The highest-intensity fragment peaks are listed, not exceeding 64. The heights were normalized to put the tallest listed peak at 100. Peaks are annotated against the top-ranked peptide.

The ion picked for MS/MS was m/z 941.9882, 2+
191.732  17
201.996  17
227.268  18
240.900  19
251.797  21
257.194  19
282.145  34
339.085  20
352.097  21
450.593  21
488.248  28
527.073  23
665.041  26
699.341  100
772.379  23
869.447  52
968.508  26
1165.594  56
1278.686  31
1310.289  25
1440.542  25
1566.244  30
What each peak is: 488.248 -> y4, 699.341 -> y6, 869.447 -> y8, 968.508 -> y9, 1165.594 -> y11-CH4SO, 1278.686 -> y12-CH4SO, 282.145 -> b3-NH3
First choice: QAVELLNM(+15.99)VGIPNPSER
Confidence: high, 90%
Also possible: nothing close
Mods: oxidation on M8 | Mass error: -0.0 ppm | Backbone bonds with an ion: 4 of 16 | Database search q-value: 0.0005 | Protein: Peptide ABC transporter, ATP-binding protein (CT0655, Q8KEN2)

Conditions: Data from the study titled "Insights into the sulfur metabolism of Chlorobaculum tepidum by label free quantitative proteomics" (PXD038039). Source organism: Chlorobaculum tepidum TLS. The sample: material: extracellular sulfur globules; time: 20 hours post incubation. Peptides were generated by digestion with trypsin. Precursors were fragmented using HCD.